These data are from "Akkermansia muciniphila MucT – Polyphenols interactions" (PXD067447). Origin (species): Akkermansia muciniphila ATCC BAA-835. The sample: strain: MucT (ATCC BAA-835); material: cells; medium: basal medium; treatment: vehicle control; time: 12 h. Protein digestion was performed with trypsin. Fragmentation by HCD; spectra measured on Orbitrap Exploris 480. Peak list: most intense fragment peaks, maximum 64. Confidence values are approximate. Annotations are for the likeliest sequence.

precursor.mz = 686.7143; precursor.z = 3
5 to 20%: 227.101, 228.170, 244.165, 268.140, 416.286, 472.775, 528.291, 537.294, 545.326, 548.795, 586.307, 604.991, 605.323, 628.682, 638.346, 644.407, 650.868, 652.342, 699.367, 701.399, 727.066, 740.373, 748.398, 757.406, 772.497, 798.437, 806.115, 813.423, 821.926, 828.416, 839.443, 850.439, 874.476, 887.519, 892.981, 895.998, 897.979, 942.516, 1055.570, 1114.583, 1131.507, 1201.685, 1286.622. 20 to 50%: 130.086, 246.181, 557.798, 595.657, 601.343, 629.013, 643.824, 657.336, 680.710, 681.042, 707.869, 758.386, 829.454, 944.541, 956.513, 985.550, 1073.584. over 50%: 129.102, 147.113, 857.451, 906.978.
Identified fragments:
m/z 147.113: y1 +K
m/z 246.181: y2 +V
m/z 416.286: y4 +GI
m/z 545.326: y5 +E
m/z 772.497: y7 +KV
m/z 887.519: y8 +D
m/z 944.541: y9 +G
m/z 472.775: y9^2
m/z 1073.584: y10 +E
m/z 537.294: y10^2
m/z 1201.685: y11 +K
m/z 601.343: y11^2
m/z 650.868: y12^2 +V
m/z 701.399: y13^2 +T
m/z 895.998: y16^2 +FLE
m/z 268.140: b2 +[Gln->pyro-Glu]-QR
m/z 528.291: b4 +FL
m/z 657.336: b5 +E
m/z 758.386: b6 +T
m/z 857.451: b7 +V
m/z 985.550: b8 +K
m/z 1114.583: b9 +E
m/z 557.798: b9^2
m/z 586.307: b10^2 +G
m/z 1286.622: b11 +D
m/z 643.824: b11^2
m/z 707.869: b12^2 +K
m/z 757.406: b13^2 +V
m/z 821.926: b14^2 +E
m/z 850.439: b15^2 +G
m/z 906.978: b16^2 +I
m/z 956.513: b17^2 +V
m/z 129.102: y1-18
m/z 130.086: y1-17
m/z 228.170: y2-18
m/z 1055.570: y10-18
m/z 740.373: b6-18
m/z 839.443: b7-18
m/z 548.795: b9-18^2
m/z 748.398: b13-18^2
m/z 813.423: b14-17^2
m/z 897.979: b16-18^2
m/z 829.454: a7
m/z 680.710: p-18^3
m/z 681.042: p-17^3
Best candidate: [Gln->pyro-Glu]-QRFLETVKEGDKVEGIVK 50%; alternatively [Gln->pyro-Glu]-QRFLETVKEGDKVEGLVK 50%
Measured neutral mass: 2057.121 Da